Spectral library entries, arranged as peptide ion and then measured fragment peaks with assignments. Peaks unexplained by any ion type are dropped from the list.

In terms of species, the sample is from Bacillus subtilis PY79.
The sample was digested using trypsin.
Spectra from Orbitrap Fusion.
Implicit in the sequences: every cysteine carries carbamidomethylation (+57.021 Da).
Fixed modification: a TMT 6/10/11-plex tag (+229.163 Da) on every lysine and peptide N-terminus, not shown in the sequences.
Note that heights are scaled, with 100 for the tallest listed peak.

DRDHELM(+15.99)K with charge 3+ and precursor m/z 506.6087
110.072 <33> H immonium | 230.171 <67> whole tag
345.198 <13> b1 | 376.277 <99> y1
443.238 <8> y5-17(2+) | 459.315 <65> y2-64
501.299 <10> b2 | 572.399 <54> y3-64
599.301 <41> b3-17 | 616.328 <100> b3
701.442 <27> y4-64 | 725.391 <57> a4
736.361 <62> b4-17 | 753.384 <29> b4
854.435 <56> a5 | 865.405 <58> b5-17
882.429 <63> b5 | 967.519 <45> a6
995.513 <27> b6 | 1109.630 <14> y7-64
Reliability: 0.99

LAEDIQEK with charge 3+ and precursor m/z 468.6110
101.071 <4> Q immonium | 102.055 <3> E immonium
230.170 <26> whole tag | 315.260 <4> a1
343.254 <10> b1 | 376.276 <52> y1
414.292 <11> b2 | 487.309 <9> y2-18
505.319 <27> y2 | 515.340 <3> a3
543.335 <16> b3 | 615.365 <9> y3-18
616.352 <17> y3-17 | 633.378 <11> y3
640.353 <3> b4-18 | 658.362 <100> b4
743.453 <2> a5 | 771.448 <5> b5
Reliability: 0.99